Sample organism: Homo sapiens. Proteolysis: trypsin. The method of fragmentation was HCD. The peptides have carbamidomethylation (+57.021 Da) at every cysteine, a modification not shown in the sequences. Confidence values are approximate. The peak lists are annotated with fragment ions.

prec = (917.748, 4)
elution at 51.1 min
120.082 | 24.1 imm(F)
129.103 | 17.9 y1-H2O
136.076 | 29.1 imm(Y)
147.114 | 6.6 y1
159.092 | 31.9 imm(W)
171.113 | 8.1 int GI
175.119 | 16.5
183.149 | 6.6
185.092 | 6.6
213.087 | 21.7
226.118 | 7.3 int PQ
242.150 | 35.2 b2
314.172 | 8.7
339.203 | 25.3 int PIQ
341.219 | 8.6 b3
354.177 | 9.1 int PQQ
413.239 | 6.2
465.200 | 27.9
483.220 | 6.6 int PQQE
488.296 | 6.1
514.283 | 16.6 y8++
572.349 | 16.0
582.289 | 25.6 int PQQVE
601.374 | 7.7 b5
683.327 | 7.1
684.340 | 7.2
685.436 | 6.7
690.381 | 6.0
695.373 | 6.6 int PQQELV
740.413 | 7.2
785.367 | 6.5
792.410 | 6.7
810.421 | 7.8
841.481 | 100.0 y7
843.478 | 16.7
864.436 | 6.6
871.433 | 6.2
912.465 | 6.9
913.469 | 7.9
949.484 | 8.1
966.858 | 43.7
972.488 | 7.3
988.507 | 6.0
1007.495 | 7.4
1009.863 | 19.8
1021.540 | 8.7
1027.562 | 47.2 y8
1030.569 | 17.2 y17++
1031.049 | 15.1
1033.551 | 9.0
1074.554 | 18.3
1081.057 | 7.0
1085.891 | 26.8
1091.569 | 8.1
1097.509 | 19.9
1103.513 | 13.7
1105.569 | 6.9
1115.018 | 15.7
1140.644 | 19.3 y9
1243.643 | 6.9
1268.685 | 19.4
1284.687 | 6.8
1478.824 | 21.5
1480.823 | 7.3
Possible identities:
#1 LQVFLNTYGIQTQTPQQVEPIQIWPQQELVK selected as M+1: 85%
Mods: none | Chemical formula: C169H264N42O49 | Theoretical neutral mass: 3665.9457 Da | Intensity explained: 46% | Bonds covered: 8 of 30 | Protein match: Phosphorylase b kinase regulatory subunit beta (PHKB, Q93100) | Residues: 506-536 | Precursor neutral mass: 3666.963 Da (M+1 peak)